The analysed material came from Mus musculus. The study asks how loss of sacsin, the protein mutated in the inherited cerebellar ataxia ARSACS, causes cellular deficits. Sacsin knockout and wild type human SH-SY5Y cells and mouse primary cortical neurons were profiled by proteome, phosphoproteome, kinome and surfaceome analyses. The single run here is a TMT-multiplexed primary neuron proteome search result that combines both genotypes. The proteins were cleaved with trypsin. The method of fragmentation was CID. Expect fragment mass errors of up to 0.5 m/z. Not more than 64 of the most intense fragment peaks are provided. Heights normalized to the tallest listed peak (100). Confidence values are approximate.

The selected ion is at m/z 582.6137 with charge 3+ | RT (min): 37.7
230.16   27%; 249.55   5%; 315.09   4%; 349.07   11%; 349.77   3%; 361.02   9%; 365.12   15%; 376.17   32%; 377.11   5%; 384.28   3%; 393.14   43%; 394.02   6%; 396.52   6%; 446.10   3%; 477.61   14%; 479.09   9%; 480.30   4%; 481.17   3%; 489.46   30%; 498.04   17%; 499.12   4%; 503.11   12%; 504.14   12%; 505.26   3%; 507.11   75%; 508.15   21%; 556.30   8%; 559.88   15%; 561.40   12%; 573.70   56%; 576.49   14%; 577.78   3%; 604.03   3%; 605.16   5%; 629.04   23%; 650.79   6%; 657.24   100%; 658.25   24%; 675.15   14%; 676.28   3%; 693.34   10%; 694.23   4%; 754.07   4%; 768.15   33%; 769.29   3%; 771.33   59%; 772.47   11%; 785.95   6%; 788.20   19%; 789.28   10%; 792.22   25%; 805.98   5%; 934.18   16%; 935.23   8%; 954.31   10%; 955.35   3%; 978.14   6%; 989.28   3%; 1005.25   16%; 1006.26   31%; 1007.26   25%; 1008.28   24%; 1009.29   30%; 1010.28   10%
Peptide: (tmt)-SEGPPAWYMHGER - very strong
Formula: C75[13C]4H113N20[15N]O22S | Mass error: -0.1 ppm | Backbone bonds with an ion: 8 of 12 | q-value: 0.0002 | Source protein: Neuron navigator 1 (Nav1, Q8CH77) | Position in protein: 342-354 | Species: Mus musculus | Order not fixed by the main ion series: S1-E2, P5-A6, G11-R13
Annotated peaks: 249.55 y4(2+) | 315.09 y5(2+) | 361.02 y3 | 396.52 y6(2+) | 446.10 b2 | 477.61 b7(2+) | 489.46 y7(2+) | 498.04 y4 | 499.12 y4 13C | 503.11 b3 | 573.70 y9(2+) | 576.49 prec-18(3+) | 629.04 y5 | 650.79 y11(2+) | 693.34 b10(2+) | 768.15 b6 | 769.29 b6 13C | 792.22 y6 | 954.31 b7 | 955.35 b7 13C | 978.14 y7